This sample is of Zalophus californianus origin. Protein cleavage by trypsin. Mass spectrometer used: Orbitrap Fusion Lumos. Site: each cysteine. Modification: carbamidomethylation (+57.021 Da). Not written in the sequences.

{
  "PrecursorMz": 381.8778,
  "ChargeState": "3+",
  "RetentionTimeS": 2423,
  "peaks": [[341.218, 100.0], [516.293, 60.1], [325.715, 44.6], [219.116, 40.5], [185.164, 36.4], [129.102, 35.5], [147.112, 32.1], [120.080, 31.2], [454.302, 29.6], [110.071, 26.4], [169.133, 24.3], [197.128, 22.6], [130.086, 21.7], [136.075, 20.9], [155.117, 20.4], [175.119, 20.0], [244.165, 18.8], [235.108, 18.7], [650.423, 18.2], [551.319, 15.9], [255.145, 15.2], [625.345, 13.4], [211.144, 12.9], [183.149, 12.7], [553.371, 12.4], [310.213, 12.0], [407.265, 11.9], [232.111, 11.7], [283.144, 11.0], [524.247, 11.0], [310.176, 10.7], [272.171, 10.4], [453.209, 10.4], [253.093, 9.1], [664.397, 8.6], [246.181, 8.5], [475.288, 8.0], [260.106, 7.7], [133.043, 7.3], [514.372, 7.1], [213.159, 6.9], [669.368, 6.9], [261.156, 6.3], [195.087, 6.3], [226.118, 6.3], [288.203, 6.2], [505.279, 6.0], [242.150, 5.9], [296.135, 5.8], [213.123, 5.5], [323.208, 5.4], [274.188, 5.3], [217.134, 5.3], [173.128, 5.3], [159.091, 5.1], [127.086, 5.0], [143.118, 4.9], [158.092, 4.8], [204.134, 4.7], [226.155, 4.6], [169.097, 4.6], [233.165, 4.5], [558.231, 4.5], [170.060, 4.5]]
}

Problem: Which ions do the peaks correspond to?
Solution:
ion	m/z
H immonium	110.071
F immonium	120.080
y1-H2O	129.102
y1-NH3	130.086
y1	147.112
a2	185.164
b2	213.159
y2	261.156
b3-H2O	310.176
y4	475.288
y6	669.368

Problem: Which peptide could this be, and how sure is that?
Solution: {"LVDFGHTLNK": "99%"}

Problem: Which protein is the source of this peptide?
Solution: LOW QUALITY PROTEIN: lymphocyte antigen 6E (LOC113911206, A0A6J2BB83), residues 60 to 69.